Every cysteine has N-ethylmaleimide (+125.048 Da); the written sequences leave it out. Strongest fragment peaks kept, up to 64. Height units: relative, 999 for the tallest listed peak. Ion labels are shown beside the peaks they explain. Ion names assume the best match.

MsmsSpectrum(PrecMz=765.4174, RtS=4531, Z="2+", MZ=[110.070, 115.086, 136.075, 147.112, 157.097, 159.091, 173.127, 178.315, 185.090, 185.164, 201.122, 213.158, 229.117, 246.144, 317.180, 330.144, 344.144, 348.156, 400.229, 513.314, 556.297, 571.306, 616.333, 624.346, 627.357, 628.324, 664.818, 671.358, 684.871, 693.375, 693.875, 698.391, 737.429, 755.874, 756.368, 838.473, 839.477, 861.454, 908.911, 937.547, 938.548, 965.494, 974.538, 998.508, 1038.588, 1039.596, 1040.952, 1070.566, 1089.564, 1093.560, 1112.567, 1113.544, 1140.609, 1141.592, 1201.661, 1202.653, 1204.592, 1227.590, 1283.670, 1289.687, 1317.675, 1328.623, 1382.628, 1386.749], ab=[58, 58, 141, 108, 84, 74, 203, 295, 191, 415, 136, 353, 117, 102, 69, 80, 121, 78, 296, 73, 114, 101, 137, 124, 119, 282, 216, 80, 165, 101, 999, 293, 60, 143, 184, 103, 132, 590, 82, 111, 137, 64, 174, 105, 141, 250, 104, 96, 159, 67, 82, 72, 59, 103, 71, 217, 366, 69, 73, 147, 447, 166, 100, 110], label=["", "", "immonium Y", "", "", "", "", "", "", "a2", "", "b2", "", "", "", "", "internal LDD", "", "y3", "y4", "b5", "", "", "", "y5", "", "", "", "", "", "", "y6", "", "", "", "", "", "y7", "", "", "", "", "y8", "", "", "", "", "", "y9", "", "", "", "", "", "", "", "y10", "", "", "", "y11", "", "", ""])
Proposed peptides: {"LVLDDIYANLPQR": 0.99}
Modifications: none; Chemical formula: C69H112N18O21; Theoretical neutral mass: 1528.8249 Da; Matched intensity: 35%; Measured neutral mass: 1528.820 Da; Residues the ladder does not order: L1-V2, P11-R13

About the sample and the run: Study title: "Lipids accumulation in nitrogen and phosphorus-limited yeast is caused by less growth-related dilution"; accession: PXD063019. Organisms in this study: Yarrowia lipolytica and Rhodotorula toruloides. Sample details: strain: IFO0880; material: cells; method: label-free data-dependent acquisition, Orbitrap Fusion Lumos. Digestion enzyme: trypsin. Dissociation method: HCD.